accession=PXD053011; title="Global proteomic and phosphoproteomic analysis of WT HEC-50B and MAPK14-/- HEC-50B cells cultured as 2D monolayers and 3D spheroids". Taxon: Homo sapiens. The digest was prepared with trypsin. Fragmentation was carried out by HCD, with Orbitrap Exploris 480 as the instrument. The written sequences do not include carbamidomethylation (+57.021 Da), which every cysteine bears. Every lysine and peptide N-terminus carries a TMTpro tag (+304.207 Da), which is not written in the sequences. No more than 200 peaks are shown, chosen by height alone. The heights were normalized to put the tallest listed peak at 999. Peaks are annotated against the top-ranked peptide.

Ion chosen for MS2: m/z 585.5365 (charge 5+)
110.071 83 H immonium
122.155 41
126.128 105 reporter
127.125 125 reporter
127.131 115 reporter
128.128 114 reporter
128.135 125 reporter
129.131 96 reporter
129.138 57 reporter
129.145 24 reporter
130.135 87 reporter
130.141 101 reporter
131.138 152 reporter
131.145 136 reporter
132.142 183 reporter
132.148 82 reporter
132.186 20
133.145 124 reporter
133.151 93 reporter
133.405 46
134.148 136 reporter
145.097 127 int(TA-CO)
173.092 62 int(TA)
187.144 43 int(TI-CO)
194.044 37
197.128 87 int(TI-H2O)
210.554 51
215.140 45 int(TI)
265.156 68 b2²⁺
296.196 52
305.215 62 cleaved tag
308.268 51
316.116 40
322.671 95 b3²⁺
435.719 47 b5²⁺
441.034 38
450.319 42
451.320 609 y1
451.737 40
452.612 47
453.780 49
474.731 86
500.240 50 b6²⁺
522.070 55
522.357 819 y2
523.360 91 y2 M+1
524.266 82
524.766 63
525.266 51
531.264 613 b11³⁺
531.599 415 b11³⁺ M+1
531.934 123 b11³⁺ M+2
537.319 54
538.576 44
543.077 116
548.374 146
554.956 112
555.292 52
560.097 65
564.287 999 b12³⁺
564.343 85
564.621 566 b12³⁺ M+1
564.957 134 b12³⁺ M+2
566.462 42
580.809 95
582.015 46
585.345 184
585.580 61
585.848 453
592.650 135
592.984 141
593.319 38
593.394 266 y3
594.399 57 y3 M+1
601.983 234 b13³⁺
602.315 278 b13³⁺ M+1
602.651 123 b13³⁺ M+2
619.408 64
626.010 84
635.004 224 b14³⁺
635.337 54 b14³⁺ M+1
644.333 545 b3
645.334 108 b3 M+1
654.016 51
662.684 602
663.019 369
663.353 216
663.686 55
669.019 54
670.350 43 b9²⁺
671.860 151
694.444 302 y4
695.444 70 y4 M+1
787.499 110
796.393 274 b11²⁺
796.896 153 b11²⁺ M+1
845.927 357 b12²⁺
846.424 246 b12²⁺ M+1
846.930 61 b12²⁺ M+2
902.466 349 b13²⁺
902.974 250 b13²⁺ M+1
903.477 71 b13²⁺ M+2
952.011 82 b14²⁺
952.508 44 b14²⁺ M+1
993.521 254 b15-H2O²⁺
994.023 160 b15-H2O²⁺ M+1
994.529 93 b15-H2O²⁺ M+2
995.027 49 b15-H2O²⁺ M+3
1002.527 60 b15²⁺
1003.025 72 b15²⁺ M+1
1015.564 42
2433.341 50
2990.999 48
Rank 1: SHDPEEAIRHDVIVTIITAAK 99%
Modified residues: only the fixed ones | Elemental formula: C117[13C]14H217N31[15N]4O39 | Mass error: +1.3 ppm | Explained intensity: 72% | Cleavages seen: 14 of 20 | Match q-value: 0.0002 | Source protein: Sister chromatid cohesion protein PDS5 homolog A (PDS5A, Q29RF7) | Location: 369-389 | Species: Homo sapiens | Precursor neutral mass: 2922.646 Da | Residues the ladder does not order: S1-H2, P4-E5, A7-R9, H10-D11